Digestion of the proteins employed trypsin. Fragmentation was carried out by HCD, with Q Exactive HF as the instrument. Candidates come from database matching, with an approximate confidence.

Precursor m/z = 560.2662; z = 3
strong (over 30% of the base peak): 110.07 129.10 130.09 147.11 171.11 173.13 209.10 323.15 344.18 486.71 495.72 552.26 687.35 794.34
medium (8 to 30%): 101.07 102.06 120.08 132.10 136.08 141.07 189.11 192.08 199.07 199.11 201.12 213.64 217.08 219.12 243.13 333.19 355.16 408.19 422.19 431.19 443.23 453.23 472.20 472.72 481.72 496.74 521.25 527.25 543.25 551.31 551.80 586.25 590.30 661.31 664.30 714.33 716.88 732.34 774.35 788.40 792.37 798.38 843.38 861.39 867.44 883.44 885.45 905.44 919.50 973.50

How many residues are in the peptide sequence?
A total of 15 residues.

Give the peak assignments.
y1	147.11
y2	333.19
y4	590.30
y5	687.35
y5++	344.18
y6	788.40
y7	885.45
y7++	443.23
b2	209.10
b3	323.15
b5	521.25
b8	794.34
y1-H2O	129.10
y1-NH3	130.09
y7-H2O	867.44
b7-H2O	661.31
internal PEQ	355.16
internal PTGTD	472.20
imm. Q	101.07
imm. E	102.06
imm. H	110.07

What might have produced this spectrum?
AHNPTGTDPTPEQWK [secure, 99%]

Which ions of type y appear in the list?
y1, y2, y4, y5, y6 and y7.